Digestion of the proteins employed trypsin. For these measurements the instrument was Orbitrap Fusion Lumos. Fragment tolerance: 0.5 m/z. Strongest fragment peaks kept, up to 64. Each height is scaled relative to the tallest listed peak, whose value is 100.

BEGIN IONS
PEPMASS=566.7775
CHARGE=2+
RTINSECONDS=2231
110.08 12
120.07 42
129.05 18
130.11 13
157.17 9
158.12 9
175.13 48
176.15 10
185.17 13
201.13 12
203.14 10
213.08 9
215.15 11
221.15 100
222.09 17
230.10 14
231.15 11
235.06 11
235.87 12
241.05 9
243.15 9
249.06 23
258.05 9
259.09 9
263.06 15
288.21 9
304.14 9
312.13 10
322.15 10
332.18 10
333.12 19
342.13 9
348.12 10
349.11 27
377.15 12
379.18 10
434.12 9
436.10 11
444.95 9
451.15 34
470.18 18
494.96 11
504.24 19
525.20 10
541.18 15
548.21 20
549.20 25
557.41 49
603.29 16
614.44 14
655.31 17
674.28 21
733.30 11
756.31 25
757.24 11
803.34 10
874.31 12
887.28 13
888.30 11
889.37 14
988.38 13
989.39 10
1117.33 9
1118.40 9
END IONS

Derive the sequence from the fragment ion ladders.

The precursor sits at m/z 566.7775 with charge 2+, so the neutral mass is 1131.540 Da.

Take water plus a proton (19.018) as the start and read the y series from the C-terminus:
y1 175.13: +156.11 = R
y2 288.21: +113.08 = L/I
y4 504.24: +216.03 = a gap that fits D + T, or E + S (order open)
y5 603.29: +99.05 = V
y6 674.28: +70.99 = A
y7 803.34: +129.06 = E
y8 874.31: +70.97 = A
End of the y ladder to MH+: 258.24 = maybe E + E

These singly charged ions give only part of the sequence: <258.24>AEAV<216.03>LR. Any L could be I.

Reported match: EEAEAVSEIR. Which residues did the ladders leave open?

EE accounts for the 258.24 gap (calc. 258.085).
SE accounts for the 216.03 gap (calc. 216.075).
Its calculated mass is 1131.541 Da, and the precursor gives 1131.540.

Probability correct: 99%
Identified fragments:
y1 +R: 175.13
y2 +I: 288.21
y4 +SE: 504.24
y5 +V: 603.29
y6 +A: 674.28
y7 +E: 803.34
y8 +A: 874.31
b2-H2O: 241.05
b3-H2O: 312.13
parent-H2O^2: 557.41